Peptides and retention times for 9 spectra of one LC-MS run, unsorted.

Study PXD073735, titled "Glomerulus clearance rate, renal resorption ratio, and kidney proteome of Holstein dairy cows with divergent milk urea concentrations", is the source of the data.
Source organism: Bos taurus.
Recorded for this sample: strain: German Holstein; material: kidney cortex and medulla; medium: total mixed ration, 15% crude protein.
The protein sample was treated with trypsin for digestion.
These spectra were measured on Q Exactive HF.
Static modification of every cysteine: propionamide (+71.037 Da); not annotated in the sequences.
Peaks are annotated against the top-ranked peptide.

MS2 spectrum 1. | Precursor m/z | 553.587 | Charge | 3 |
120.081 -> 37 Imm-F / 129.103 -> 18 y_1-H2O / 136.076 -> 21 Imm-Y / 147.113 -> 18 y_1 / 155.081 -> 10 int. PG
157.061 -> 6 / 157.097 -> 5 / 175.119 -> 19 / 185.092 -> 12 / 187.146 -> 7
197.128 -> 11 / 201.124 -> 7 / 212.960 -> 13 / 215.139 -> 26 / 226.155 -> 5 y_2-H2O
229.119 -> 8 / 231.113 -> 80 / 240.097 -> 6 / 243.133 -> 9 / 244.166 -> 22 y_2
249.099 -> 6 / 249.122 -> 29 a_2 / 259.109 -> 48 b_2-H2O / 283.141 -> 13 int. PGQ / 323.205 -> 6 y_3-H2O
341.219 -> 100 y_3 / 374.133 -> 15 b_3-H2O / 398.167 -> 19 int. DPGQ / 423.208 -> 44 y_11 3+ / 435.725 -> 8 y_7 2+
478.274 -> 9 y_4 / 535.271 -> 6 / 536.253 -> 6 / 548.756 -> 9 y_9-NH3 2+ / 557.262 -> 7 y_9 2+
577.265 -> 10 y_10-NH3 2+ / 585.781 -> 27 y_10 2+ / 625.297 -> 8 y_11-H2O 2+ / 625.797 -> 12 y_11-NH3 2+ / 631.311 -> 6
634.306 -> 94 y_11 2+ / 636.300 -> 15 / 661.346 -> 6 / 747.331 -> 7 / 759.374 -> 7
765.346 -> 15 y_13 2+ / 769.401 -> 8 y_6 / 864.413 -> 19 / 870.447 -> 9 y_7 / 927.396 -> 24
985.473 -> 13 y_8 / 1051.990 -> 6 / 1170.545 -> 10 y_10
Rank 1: EFDPGQDTYQHPPK (prob. 99%)
RT (min): 34.1

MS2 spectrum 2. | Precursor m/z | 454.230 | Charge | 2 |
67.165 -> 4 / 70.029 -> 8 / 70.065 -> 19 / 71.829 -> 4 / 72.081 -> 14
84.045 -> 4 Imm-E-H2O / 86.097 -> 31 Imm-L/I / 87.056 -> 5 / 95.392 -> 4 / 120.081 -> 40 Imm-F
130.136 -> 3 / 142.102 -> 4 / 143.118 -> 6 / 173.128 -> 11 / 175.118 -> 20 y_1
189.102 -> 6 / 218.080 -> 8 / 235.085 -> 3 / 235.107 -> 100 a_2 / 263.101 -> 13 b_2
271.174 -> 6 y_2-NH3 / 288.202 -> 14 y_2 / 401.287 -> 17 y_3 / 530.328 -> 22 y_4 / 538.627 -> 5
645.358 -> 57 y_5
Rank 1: FDDEILR (prob. 99%)
RT (min): 65.6

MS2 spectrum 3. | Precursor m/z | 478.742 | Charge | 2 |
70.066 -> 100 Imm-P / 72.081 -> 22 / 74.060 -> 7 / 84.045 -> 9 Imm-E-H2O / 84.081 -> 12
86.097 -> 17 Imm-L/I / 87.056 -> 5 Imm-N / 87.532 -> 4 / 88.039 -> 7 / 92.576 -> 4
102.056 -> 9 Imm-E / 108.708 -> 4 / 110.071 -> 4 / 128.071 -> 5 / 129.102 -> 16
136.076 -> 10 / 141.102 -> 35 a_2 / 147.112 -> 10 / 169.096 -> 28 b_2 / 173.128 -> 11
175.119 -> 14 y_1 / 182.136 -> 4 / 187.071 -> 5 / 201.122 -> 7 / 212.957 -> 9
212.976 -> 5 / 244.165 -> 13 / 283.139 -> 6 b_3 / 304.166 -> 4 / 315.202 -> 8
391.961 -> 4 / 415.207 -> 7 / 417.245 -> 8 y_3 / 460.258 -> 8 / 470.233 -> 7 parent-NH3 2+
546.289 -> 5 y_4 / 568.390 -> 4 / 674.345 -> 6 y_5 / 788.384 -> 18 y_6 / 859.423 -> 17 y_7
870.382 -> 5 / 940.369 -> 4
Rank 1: PANQEIER (prob. 99%)
RT (min): 11.7

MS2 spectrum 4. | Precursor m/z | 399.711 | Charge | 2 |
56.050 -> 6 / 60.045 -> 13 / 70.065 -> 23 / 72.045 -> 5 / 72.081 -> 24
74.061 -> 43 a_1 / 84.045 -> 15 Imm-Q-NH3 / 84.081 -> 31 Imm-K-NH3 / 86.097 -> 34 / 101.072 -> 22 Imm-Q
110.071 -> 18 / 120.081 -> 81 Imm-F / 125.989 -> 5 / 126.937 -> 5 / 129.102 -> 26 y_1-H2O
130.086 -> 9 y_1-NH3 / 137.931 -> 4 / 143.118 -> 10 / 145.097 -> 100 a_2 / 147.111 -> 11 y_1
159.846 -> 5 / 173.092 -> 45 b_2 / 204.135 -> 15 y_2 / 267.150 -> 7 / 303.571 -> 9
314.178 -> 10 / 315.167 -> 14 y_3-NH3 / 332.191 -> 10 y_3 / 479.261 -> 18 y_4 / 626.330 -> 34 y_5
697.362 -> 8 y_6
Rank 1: TAFFQGK (prob. 99%)
RT (min): 30.6

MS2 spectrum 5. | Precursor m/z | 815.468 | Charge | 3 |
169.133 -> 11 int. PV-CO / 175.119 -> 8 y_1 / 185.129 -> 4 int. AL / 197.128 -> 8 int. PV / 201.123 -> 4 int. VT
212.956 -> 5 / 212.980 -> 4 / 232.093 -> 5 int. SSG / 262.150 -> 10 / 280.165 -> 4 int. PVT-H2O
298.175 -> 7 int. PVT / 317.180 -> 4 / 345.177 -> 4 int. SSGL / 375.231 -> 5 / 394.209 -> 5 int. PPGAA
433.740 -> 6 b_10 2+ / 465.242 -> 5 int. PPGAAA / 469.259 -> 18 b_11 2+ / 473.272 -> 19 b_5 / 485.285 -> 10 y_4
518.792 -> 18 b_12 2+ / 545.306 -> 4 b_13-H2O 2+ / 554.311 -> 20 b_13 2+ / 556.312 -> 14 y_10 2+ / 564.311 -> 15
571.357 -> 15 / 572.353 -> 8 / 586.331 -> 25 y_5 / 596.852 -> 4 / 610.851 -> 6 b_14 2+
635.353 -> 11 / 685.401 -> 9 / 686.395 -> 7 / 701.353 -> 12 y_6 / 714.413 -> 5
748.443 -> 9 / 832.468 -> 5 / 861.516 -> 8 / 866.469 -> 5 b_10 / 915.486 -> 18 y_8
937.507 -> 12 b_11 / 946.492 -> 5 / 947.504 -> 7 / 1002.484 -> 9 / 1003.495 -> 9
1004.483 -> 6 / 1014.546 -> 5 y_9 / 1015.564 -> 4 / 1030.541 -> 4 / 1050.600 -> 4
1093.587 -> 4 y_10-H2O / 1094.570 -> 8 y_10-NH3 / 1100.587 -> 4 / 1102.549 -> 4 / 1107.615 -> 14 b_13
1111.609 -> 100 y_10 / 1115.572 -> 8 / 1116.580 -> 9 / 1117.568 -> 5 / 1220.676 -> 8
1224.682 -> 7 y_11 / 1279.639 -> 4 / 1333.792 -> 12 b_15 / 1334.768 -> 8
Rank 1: KSSGLPPGAAAVALLPVTLDTPVNR (prob. 99%)
RT (min): 78.8

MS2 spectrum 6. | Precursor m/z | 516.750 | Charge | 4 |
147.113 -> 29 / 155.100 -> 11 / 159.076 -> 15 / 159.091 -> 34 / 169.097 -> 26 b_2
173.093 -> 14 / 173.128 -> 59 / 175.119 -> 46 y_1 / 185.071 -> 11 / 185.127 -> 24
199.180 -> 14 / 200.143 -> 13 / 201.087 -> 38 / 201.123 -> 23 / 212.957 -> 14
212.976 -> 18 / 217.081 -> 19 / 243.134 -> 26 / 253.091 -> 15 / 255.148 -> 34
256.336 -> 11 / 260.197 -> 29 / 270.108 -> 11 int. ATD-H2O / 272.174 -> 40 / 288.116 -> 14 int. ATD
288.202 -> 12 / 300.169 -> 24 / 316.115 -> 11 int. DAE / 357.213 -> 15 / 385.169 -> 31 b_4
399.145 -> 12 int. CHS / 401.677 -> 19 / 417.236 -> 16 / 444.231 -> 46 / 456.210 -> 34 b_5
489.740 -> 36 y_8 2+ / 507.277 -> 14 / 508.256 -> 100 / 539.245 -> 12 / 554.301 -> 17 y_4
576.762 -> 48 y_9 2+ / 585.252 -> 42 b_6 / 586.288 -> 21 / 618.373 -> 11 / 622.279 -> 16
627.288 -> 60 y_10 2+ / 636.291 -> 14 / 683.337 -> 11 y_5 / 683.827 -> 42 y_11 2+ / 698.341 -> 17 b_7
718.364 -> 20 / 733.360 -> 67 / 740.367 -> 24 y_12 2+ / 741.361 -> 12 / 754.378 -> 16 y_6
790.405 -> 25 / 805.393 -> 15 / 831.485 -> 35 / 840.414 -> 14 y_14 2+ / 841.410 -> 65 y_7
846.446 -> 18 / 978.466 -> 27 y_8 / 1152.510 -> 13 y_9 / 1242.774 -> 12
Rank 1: PATDAELLTCHSAEHLER (prob. 99%)
RT (min): 42.6

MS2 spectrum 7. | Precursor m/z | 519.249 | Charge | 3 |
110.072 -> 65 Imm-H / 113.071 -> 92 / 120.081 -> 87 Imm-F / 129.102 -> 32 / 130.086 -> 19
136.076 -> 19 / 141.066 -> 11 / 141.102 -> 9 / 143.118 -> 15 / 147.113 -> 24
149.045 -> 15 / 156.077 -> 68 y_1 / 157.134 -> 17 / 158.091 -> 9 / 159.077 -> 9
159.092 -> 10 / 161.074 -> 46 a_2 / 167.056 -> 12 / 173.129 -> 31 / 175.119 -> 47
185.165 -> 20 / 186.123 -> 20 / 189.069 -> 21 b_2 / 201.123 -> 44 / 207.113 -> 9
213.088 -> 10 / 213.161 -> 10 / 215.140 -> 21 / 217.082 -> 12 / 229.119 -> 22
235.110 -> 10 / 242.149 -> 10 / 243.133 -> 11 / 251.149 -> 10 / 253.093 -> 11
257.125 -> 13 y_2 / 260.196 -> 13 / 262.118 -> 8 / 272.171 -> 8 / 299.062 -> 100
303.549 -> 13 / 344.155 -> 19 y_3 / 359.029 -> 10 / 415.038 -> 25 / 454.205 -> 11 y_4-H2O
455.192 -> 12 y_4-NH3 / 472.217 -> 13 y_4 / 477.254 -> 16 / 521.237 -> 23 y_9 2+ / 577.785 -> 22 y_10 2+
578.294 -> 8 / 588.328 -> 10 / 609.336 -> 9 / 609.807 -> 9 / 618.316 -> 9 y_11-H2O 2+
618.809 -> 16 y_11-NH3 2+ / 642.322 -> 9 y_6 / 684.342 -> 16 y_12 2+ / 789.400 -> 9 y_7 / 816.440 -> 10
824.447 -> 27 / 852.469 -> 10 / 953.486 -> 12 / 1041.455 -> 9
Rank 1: GMNVLHDFGIQSTH (prob. 99%)
RT (min): 61.4

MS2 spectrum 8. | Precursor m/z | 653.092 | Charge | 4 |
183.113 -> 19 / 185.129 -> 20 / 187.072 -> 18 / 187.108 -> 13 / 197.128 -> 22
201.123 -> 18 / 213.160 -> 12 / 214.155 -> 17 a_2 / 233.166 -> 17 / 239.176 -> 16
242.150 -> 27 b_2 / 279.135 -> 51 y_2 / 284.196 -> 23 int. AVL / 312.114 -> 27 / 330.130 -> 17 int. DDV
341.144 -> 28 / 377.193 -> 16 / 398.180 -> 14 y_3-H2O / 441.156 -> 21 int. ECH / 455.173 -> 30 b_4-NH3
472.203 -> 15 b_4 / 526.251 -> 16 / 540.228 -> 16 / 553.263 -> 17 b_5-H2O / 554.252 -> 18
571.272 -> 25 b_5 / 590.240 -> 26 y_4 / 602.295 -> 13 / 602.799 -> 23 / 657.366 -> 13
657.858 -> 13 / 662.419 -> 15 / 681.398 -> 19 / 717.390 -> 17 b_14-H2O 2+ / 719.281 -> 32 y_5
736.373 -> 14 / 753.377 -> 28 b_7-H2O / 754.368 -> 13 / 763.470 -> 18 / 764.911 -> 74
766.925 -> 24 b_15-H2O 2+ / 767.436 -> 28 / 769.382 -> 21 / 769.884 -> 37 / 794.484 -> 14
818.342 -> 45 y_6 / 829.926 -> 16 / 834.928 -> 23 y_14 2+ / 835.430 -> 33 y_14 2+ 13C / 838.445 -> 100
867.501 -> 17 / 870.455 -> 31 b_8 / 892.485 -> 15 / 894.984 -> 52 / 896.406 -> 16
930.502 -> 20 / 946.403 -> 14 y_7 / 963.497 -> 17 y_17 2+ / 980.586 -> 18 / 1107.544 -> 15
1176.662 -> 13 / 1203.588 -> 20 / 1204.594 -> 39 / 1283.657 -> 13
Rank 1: QIDDVLSVASVRPAVLQVECHPY (prob. 99%)
RT (min): 78.7

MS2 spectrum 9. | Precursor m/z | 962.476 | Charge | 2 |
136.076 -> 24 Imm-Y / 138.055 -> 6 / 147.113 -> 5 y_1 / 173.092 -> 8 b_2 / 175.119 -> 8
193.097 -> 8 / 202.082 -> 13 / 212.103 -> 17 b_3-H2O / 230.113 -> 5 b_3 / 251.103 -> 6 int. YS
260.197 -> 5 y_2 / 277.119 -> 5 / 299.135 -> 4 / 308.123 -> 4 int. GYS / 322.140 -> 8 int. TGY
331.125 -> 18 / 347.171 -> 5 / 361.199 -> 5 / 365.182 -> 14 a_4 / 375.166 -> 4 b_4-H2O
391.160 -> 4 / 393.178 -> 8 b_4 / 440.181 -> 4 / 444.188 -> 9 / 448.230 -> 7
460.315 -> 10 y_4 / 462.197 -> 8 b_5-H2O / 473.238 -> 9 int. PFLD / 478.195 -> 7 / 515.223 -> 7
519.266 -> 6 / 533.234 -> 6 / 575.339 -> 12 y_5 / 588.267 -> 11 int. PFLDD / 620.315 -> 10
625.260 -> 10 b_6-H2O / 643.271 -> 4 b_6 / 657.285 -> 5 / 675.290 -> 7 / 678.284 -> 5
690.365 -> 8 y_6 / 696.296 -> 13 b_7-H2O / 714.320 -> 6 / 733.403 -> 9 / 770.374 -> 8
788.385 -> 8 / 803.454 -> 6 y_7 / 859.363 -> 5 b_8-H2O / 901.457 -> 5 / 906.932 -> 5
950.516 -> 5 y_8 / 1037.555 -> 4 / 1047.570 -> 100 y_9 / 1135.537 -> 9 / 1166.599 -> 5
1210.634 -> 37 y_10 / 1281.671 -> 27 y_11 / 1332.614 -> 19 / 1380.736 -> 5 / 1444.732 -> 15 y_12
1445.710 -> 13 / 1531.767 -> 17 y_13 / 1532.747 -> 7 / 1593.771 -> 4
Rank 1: ATGYSYAYPFLDDSIIK (prob. 99%)
RT (min): 79.5